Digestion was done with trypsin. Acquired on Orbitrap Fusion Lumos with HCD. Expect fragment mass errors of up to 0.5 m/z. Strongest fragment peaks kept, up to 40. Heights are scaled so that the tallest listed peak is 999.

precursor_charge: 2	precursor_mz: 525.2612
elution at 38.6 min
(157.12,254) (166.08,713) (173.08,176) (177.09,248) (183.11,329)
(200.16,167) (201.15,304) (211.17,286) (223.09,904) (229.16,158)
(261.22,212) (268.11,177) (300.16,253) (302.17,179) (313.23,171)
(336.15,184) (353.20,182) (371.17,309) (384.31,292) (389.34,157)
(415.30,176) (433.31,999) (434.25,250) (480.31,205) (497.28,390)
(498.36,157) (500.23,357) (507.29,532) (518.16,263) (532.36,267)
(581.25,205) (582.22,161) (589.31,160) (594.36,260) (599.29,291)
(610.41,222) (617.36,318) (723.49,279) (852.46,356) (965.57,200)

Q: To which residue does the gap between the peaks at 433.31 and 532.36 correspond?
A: It works out to 99.05, which fits valine (V) (residue mass 99.07).

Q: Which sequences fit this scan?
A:
- ESTAEVPLGF | very strong, 99%

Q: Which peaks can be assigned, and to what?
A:
m/z 166.08: y1
m/z 223.09: y2
m/z 300.16: b3-H2O
m/z 336.15: y3
m/z 371.17: b4-H2O
m/z 415.30: y4-H2O
m/z 433.31: y4
m/z 434.25: y4 isotope
m/z 500.23: b5-H2O
m/z 518.16: b5
m/z 532.36: y5
m/z 589.31: a6
m/z 599.29: b6-H2O
m/z 617.36: b6

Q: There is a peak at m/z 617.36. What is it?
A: m/z 617.36 is due to b6, that is, the first 6 residues (ESTAEV), charge 1+.

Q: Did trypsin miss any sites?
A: Missed cleavages: none.

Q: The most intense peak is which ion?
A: Peak m/z 433.31 -> y4: the last 4 residues (PLGF), charge 1+.